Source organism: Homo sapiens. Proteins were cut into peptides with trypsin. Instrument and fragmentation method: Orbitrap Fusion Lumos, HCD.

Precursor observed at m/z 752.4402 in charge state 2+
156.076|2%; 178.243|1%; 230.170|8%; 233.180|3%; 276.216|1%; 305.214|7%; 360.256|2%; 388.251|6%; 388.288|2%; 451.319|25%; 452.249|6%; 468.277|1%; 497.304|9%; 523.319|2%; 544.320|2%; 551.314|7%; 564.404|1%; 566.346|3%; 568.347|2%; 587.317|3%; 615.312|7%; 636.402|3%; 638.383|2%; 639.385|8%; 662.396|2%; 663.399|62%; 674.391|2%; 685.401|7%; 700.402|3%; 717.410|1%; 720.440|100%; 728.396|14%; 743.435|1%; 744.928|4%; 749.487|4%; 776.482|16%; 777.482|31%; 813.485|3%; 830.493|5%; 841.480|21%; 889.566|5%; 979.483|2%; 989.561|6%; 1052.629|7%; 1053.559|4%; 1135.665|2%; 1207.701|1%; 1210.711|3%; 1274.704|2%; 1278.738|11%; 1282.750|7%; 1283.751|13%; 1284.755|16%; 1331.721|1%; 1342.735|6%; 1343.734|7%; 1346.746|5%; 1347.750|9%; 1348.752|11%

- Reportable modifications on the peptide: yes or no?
  The answer is yes: a TMTpro tag on the N-terminus, oxidation on M1 and a TMTpro tag on K7.

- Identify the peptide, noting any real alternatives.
  [TMTpro]-M[Oxidation]YLLPDK[TMTpro], probability 99%

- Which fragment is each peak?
  whole tag = 305.214, y1 = 451.319, b1 = 452.249, b2-64 = 551.314, y2 = 566.346, a2 = 587.317, b2 = 615.312, y3 = 663.399, a3 = 700.402, precursor-64^2 = 720.440, b3 = 728.396, precursor-18^2 = 743.435, y4 = 776.482, b4-64 = 777.482, a4 = 813.485, b4 = 841.480, y5 = 889.566, b6-64 = 989.561, y6 = 1052.629, b6 = 1053.559

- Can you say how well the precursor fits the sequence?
  m/z calculated: 752.4405. Resulting error: -0.4 ppm.

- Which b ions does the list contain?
  b1, b2, b3, b4 and b6.

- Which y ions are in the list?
  y1, y2, y3, y4, y5 and y6.

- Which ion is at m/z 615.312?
  What appears at m/z 615.312 is b2, namely the first 2 residues (MY), charge 1+.